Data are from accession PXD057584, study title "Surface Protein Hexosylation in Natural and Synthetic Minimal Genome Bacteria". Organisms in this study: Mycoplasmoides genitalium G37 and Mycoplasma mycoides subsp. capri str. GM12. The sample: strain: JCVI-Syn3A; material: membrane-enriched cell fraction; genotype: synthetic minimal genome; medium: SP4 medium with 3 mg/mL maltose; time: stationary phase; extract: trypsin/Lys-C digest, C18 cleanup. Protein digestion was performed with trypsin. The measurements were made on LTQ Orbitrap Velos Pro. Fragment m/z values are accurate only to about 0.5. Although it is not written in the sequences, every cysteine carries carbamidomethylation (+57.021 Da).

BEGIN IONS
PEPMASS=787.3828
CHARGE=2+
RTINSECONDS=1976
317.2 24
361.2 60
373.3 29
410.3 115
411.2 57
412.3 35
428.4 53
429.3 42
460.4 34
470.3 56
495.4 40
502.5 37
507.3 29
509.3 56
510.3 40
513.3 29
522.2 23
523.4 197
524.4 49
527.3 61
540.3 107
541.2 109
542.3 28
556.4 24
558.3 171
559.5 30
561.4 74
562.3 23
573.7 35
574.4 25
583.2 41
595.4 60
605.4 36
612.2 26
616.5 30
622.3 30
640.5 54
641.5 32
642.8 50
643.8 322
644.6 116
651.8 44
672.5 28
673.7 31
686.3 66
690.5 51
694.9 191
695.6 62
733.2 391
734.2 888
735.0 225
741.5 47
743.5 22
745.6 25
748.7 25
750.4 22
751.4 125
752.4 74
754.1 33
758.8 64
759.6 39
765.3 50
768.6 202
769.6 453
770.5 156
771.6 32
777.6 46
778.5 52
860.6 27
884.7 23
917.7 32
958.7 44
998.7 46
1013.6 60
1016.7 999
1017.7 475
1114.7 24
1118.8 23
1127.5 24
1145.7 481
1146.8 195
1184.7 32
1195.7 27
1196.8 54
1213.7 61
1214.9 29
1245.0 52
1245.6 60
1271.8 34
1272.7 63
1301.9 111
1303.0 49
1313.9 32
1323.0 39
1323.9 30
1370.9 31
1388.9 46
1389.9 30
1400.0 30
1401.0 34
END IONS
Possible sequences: {"GQSGVEPQTETVWR": "very high"}
Modifications: none; Formula: C67H104N20O24; Monoisotopic mass: 1572.7532 Da; Matched intensity: 39%; Neutral mass: 1572.751 Da; Cleavage: one end was not made by the enzyme
Peak annotations: 361.2 = y(2) | 460.4 = y(3) | 561.4 = y(4) | 690.5 = y(5) | 1016.7 = y(8) | 1145.7 = y(9) | 1301.9 = y(11) | 1388.9 = y(12) | 694.9 = y(12)++ | 558.3 = b(6) | 884.7 = b(9) | 1013.6 = b(10) | 1114.7 = b(11) | 1213.7 = b(12) | 672.5 = y(5)-H2O | 998.7 = y(8)-H2O | 1370.9 = y(12)-H2O | 540.3 = b(6)-H2O | 541.2 = b(6)-NH3 | 1195.7 = b(12)-H2O | 542.3 = b(6)-NH3 isotope | 559.5 = b(6) isotope | 562.3 = y(4) isotope | 1017.7 = y(8) isotope | 1146.8 = y(9) isotope | 1214.9 = b(12) isotope | 1303.0 = y(11) isotope | 1389.9 = y(12) isotope